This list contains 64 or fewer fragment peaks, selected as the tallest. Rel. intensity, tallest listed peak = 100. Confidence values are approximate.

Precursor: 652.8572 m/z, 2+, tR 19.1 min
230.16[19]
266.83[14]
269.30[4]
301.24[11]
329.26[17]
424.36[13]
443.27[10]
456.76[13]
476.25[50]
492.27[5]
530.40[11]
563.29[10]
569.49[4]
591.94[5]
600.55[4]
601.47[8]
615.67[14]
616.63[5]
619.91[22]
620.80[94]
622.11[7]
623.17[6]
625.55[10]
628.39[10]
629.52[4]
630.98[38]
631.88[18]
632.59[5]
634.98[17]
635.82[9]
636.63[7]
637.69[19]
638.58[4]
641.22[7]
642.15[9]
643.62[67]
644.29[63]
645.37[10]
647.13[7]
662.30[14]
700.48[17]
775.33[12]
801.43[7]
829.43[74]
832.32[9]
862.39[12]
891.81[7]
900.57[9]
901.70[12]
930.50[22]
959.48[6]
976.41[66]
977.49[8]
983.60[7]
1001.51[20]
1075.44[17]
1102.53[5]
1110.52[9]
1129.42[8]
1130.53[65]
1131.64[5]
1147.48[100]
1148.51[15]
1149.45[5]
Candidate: [+229.1629]-VNSLGETAQ[+0.9840]R
Confidence: 99%
Monoisotopic mass: 1303.6935 Da | Share of listed intensity explained: 43% | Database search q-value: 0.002 | From protein: Spectrin alpha chain, non-erythrocytic 1 (Sptan1, P16546) | Organism: Mus musculus | Neutral mass: 1303.700 Da | Order not fixed by the main ion series: none
Peaks accounted for:
301.24 → a1
329.26 → b1
443.27 → b2
476.25 → y4
530.40 → b3
643.62 → parent-H2O^2
662.30 → y6
700.48 → b5
775.33 → y7
801.43 → a6
829.43 → b6
862.39 → y8
930.50 → b7
959.48 → y9-NH3
976.41 → y9
977.49 → y9 M+1
983.60 → b8-H2O
1001.51 → b8
1102.53 → a9
1130.53 → b9
1131.64 → b9 M+1

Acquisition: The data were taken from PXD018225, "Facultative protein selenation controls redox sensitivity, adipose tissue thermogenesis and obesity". Derived from Mus musculus. Tissue homogenized with TCEP and iodoacetamide or NEM alkylation, LysC/trypsin digestion, C18 SPE; nanoLC C18 180 min gradient, data-dependent MS/MS on Orbitrap (Fusion/Velos), some experiments with TMT SPS-MS3 quantitation. Digest: trypsin. Fragmentation by CID; spectra measured on LTQ Orbitrap Velos. Fragment m/z values are accurate only to about 0.5.